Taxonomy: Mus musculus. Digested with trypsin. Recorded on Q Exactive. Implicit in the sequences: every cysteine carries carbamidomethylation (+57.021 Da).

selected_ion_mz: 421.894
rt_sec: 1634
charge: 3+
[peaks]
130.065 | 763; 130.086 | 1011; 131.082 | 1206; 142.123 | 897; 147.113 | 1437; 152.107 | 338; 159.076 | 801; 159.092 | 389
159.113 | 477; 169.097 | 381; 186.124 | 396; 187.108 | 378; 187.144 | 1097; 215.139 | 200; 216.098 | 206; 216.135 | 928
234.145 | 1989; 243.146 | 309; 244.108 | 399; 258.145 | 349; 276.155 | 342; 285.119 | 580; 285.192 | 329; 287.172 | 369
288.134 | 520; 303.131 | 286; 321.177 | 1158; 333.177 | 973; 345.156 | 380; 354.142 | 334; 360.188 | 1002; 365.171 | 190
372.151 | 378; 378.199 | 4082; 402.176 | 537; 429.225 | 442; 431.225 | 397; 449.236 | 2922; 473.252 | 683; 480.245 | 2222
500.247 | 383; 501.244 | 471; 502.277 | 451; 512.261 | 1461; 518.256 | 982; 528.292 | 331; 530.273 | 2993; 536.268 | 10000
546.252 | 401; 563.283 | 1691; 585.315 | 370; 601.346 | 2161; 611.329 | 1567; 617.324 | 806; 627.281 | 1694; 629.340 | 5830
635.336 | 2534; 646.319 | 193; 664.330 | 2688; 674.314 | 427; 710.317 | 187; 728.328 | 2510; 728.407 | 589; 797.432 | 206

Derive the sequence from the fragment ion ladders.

The uncharged mass of the precursor at m/z 421.894 (3+) is 1262.660 Da.

y series read C-terminus first; origin at water plus a proton (19.018):
y1 147.113: +128.095 = K
y2 234.145: +87.032 = S
y3 321.177: +87.032 = S
y4 378.199: +57.022 = G
y5 449.236: +71.037 = A
y6 536.268: +87.032 = S
y7 635.336: +99.068 = V
MH+ exceeds the last y ion by 628.33, corresponding to unidentified residues

b ions, from the N-terminus, starting at a proton (1.007):
b2 186.124: +185.117 = a mass that would fit G + K
b3 287.172: +101.048 = T
b4 473.252: +186.080 = W
b5 530.273: +57.021 = G
b6 629.340: +99.067 = V
b7 728.407: +99.067 = V

So far the sequence reads (185.117 Da)TWGVVSAGSSK, with masses in place of the unread parts.

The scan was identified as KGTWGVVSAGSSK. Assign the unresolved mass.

The gap of 185.117 is KG, calculated 185.116.
Its calculated mass is 1262.662 Da, and the precursor gives 1262.660.

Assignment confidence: 0.99
Fragment assignments: 130.086 is y1-NH3; 131.082 is internal-GT-CO; 147.113 is y1; 159.076 is internal-GT; 159.092 is imm. W; 159.113 is internal-VS-CO; 169.097 is b2-NH3; 186.124 is b2; 187.108 is internal-VS; 216.098 is internal-SAG; 216.135 is y2-H2O; 234.145 is y2; 244.108 is internal-WG; 258.145 is internal-VSA; 287.172 is b3; 288.134 is internal-TW; 303.131 is internal-SAGS; 321.177 is y3; 345.156 is internal-GTW; 360.188 is y4-H2O; 378.199 is y4; 402.176 is internal-GTWG; 431.225 is y5-H2O; 449.236 is y5; 473.252 is b4; 502.277 is a5; 512.261 is b5-H2O; 518.256 is y6-H2O; 530.273 is b5; 536.268 is y6; 601.346 is a6; 611.329 is b6-H2O; 617.324 is y7-H2O; 629.340 is b6; 635.336 is y7; 728.407 is b7; 797.432 is b8-H2O